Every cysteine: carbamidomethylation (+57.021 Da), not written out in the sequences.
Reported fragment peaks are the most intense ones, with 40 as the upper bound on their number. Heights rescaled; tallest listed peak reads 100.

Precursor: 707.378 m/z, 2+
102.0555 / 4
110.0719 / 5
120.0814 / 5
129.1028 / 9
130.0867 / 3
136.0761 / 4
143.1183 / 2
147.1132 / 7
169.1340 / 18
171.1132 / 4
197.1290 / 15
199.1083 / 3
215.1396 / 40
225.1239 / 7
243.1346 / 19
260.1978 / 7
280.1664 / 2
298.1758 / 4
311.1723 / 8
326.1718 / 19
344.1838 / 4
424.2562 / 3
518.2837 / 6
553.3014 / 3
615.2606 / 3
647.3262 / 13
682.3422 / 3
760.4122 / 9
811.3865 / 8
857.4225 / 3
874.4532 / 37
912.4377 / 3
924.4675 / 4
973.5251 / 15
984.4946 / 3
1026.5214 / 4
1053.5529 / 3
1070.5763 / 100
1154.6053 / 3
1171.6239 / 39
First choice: EITPVNIEEELK
Conf.: 99%
Explained intensity: 91%; Cleavages seen: 9 of 11; Precursor neutral mass: 1412.741 Da
Ions assigned: a1 102.0555, y1-H2O 129.1028, y1-NH3 130.0867, y1 147.1132, internal PV-CO 169.1340, internal TP-CO 171.1132, internal PV 197.1290, internal TP 199.1083, a2 215.1396, b2-H2O 225.1239, b2 243.1346, y2 260.1978, internal TPV-H2O 280.1664, internal TPV 298.1758, internal PVN 311.1723, b3-H2O 326.1718, b3 344.1838, internal PVNI 424.2562, y4 518.2837, internal PVNIE 553.3014, y5 647.3262, internal PVNIEE 682.3422, y6 760.4122, y7-NH3 857.4225, y7 874.4532, y8 973.5251, y9-NH3 1053.5529, y9 1070.5763, y10-NH3 1154.6053, y10 1171.6239

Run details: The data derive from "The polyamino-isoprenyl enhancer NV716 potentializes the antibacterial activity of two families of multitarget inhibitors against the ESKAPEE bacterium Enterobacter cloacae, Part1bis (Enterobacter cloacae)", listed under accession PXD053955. Material from Enterobacter cloacae was analysed. Cleaved with trypsin. Source instrument: Q Exactive Plus. Peaks come from MaxQuant's processed lists, in which most multiply charged fragments are given as 1+.